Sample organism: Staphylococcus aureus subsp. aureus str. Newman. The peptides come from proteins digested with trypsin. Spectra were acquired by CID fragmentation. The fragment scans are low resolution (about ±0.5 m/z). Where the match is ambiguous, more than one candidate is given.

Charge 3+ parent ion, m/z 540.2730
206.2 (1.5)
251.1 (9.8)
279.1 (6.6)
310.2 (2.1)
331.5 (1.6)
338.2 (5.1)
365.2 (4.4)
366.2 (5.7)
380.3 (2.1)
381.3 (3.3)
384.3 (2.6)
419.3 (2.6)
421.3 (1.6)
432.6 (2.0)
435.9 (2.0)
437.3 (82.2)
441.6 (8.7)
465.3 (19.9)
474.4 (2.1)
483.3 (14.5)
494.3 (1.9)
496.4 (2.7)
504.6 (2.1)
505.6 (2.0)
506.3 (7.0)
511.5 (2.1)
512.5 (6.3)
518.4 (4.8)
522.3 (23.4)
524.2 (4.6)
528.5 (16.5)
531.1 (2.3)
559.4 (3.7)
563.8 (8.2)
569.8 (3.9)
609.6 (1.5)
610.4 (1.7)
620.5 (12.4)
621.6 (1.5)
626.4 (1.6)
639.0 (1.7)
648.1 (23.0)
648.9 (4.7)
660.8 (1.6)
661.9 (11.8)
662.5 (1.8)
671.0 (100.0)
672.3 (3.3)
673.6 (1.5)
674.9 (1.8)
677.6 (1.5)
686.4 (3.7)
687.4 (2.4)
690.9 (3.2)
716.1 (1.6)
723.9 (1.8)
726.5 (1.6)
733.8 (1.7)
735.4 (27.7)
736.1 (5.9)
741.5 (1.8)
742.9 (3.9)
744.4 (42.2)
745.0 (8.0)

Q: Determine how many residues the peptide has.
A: 14 amino acid residues.

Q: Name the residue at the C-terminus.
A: K, lysine.

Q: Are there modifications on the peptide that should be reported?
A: The answer is yes: a heavy SILAC label on K14.

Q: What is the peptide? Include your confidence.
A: MFTIDFSDHTGLVK[Label:13C(6)15N(2)]
Conf.: near certain

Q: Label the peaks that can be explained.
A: a2 251.1; b2 279.1; a4 465.3; y9²⁺ 506.3; y10²⁺ 563.8; y11²⁺ 620.5; y12-H2O²⁺ 661.9; y12²⁺ 671.0; y13-H2O²⁺ 735.4; y13²⁺ 744.4

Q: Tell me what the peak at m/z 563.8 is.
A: mz=563.8; ion=y10²⁺; description=the last 10 residues (DFSDHTGLVK), charge 2+

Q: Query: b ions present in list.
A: b2.

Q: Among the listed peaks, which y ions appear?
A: y9, y10, y11, y12 and y13.